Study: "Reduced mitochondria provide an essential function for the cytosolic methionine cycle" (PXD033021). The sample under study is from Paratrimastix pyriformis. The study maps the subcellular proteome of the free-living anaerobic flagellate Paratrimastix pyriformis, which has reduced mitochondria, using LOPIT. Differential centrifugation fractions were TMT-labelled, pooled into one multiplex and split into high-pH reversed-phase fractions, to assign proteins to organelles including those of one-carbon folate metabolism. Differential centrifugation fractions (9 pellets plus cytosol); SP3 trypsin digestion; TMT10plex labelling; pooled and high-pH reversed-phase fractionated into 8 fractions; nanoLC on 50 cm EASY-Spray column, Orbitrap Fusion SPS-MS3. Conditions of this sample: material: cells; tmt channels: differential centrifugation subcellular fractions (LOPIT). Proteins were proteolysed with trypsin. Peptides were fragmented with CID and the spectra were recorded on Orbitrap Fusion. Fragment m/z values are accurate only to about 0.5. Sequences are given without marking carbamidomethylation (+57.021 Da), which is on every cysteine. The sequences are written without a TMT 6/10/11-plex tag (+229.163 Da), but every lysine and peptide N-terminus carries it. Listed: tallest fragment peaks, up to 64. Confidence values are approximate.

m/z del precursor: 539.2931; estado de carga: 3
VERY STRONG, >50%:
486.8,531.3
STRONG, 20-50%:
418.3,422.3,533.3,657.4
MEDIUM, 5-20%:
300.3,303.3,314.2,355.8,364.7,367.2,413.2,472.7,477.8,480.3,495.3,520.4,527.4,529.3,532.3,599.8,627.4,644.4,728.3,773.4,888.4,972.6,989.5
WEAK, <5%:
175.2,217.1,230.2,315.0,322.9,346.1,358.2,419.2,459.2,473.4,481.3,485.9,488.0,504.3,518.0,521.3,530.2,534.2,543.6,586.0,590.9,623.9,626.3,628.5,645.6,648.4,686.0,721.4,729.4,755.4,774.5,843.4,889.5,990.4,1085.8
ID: HLFTDELLDGAR
Estimated confidence: 0.99
Elemental formula: C69[13C]4H115N18[15N]O22; Calculated monoisotopic mass: 1614.8569 Da; Explained intensity: 85%; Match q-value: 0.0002; Protein match: 6-phosphogluconate dehydrogenase, decarboxylating (PAPYR_3116, A0ABQ8UR16); Protein's organism: Paratrimastix pyriformis; Measured neutral mass: 1614.857 Da
Interpreted peaks: 175.2 -> y1; 303.3 -> y3; 314.2 -> b3 2+ or y6-NH3 2+; 355.8 -> b4-H2O 2+; 364.7 -> b4 2+; 367.2 -> b1; 413.2 -> b5-H2O 2+; 418.3 -> y4; 419.2 -> y4 M+1; 422.3 -> b5 2+; 477.8 -> b6-H2O 2+; 480.3 -> b2; 481.3 -> b2 M+1; 486.8 -> b6 2+; 495.3 -> y9 2+; 531.3 -> y5; 532.3 -> y5 M+1; 533.3 -> prec-H2O 3+; 599.8 -> b8 2+; 627.4 -> b3; 628.5 -> b3 M+1; 644.4 -> y6; 657.4 -> b9 2+; 686.0 -> b10 2+; 721.4 -> b11 2+; 728.3 -> b4; 729.4 -> b4 M+1; 773.4 -> y7; 774.5 -> y7 M+1; 843.4 -> b5; 888.4 -> y8; 889.5 -> y8 M+1; 972.6 -> b6; 989.5 -> y9; 990.4 -> y9 M+1